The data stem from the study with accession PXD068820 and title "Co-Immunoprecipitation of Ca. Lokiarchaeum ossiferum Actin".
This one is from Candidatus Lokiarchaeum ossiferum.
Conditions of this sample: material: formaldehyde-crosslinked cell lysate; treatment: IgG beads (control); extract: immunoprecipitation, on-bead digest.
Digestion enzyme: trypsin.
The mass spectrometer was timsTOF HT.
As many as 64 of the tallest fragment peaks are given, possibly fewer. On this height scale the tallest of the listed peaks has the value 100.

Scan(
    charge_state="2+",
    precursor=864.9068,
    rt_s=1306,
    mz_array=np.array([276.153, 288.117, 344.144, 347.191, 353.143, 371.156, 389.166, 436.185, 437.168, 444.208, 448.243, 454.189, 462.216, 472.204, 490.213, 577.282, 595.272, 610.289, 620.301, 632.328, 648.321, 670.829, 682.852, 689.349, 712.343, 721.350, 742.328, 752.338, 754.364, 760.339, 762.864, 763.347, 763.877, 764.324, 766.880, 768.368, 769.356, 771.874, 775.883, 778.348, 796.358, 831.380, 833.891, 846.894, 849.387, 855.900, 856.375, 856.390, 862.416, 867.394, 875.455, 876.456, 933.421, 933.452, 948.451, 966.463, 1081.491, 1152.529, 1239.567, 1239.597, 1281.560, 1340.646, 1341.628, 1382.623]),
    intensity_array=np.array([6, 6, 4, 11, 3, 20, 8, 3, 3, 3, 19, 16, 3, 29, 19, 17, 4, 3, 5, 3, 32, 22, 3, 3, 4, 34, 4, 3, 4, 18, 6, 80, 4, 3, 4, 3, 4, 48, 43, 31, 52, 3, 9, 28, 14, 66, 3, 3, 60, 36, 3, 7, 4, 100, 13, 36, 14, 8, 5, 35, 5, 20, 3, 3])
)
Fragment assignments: none made
Match: unidentified
Precursor neutral mass: 1727.799 Da